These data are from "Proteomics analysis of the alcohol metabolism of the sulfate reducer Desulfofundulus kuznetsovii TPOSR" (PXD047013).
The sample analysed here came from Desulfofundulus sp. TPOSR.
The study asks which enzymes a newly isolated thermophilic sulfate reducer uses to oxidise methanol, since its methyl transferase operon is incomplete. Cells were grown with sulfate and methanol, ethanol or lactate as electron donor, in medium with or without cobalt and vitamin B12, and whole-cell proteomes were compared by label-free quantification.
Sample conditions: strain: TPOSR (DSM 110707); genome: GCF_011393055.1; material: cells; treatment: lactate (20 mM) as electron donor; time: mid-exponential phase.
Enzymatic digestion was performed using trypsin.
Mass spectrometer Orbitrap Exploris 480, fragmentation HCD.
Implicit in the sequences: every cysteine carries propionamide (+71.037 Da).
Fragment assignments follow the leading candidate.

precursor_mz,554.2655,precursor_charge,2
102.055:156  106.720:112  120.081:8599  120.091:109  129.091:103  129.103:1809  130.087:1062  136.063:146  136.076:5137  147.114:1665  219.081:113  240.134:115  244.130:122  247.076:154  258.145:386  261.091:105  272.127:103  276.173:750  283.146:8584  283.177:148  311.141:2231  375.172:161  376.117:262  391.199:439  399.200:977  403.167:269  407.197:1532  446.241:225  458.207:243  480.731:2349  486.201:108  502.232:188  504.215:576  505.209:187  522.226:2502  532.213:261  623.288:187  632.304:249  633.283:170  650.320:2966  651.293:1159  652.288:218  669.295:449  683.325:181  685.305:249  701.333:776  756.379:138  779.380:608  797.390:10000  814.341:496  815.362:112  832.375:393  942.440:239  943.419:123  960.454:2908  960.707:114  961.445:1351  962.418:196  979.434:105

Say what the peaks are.
147.114 → y1 +K
407.197 → y3 +ME
522.226 → y4 +D
650.320 → y5 +K
797.390 → y6 +F
399.200 → y6++
960.454 → y7 +Y
480.731 → y7++
311.141 → b2 +FY
458.207 → b3 +F
701.333 → b5 +KD
832.375 → b6 +M
129.103 → y1-H2O
130.087 → y1-NH3
258.145 → y2-H2O
504.215 → y4-H2O
632.304 → y5-H2O
779.380 → y6-H2O
942.440 → y7-H2O
683.325 → b5-H2O
283.146 → a2
219.081 → int(DM-CO)
244.130 → int(KD)
247.076 → int(DM)
261.091 → int(ME)
276.173 → int(FK)
375.172 → int(KDM)
376.117 → int(DME)
391.199 → int(FKD)
102.055 → E immonium
120.081 → F immonium
136.076 → Y immonium

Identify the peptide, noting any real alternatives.
FYFKDMEK
Chance of being right: 99%

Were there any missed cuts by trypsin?
Missed after K4; count 1.

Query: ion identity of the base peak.
The identity of the m/z 797.390 peak is y6: the last 6 residues (FKDMEK), charge 1+.

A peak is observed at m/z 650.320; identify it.
m/z 650.320, ion y5, the last 5 residues (KDMEK), charge 1+.